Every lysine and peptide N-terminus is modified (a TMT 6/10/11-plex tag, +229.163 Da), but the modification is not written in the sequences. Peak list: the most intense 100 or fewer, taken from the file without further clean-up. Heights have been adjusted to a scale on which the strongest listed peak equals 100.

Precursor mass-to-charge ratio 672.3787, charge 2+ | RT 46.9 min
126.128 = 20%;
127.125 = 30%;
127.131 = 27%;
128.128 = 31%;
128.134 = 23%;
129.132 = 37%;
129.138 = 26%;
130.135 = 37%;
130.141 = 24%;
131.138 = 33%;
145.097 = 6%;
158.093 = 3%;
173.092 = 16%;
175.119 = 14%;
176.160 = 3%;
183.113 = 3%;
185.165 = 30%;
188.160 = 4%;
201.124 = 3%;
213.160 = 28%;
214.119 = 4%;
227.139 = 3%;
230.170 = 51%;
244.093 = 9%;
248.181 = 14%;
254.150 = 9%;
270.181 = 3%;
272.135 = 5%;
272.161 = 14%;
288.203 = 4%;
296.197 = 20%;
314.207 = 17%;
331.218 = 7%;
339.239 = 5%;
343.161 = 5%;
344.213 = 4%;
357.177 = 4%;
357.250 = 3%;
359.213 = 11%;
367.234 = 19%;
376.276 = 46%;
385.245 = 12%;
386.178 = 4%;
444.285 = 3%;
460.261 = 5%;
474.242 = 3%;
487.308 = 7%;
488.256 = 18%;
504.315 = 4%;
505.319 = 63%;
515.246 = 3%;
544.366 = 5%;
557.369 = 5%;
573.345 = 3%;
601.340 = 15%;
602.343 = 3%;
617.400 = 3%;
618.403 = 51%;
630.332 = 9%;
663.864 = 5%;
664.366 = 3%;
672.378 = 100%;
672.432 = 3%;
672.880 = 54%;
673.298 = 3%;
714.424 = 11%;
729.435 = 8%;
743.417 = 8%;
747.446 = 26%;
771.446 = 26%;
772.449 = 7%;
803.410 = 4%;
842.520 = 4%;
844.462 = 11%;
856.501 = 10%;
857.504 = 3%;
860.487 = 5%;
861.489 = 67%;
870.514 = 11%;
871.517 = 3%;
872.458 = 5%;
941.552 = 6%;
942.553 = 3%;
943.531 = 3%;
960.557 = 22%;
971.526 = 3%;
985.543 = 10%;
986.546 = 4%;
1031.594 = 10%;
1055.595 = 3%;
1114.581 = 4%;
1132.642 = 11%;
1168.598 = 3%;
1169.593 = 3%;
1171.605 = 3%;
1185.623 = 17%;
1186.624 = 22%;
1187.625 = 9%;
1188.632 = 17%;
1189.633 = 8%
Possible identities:
1. EELLGVANNR (0.99)
PTMs: only the fixed ones; Elemental formula: C54[13C]4H99N16[15N]O19; Calculated mass: 1342.7408 Da; Precursor mass error: +1.5 ppm; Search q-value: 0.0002; Source protein: Unc-112-related protein (Fit1, Q9VZI3); Organism: Drosophila melanogaster; Order not shown by the fragments: none
Interpreted peaks:
m/z 126.128: reporter
m/z 127.125: reporter
m/z 127.131: reporter
m/z 128.128: reporter
m/z 128.134: reporter
m/z 129.132: reporter
m/z 129.138: reporter
m/z 130.135: reporter
m/z 130.141: reporter
m/z 131.138: reporter
m/z 158.093: y1-NH3
m/z 175.119: y1
m/z 230.170: tag ion
m/z 272.135: y2-NH3
m/z 331.218: a1
m/z 359.213: b1
m/z 386.178: y3-NH3
m/z 460.261: a2
m/z 474.242: y4
m/z 488.256: b2
m/z 573.345: a3
m/z 601.340: b3
m/z 602.343: b3 13C
m/z 630.332: y6
m/z 663.864: precursor-NH3²⁺
m/z 664.366: precursor-NH3²⁺ 13C
m/z 672.378: precursor²⁺
m/z 672.880: precursor²⁺ 13C
m/z 714.424: b4
m/z 743.417: y7
m/z 771.446: b5
m/z 772.449: b5 13C
m/z 842.520: a6
m/z 856.501: y8
m/z 857.504: y8 13C
m/z 870.514: b6
m/z 871.517: b6 13C
m/z 941.552: b7
m/z 942.553: b7 13C
m/z 985.543: y9
m/z 986.546: y9 13C
m/z 1055.595: b8

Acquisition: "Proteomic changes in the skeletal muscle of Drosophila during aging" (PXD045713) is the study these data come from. Sample: Drosophila melanogaster. The sample: run type: fraction series; strain: w1118; material: thorax (skeletal muscle), male; mixed conditions: age 1 week and 8 weeks; fraction: 14. Protease used: trypsin. Measured on Orbitrap Fusion (HCD).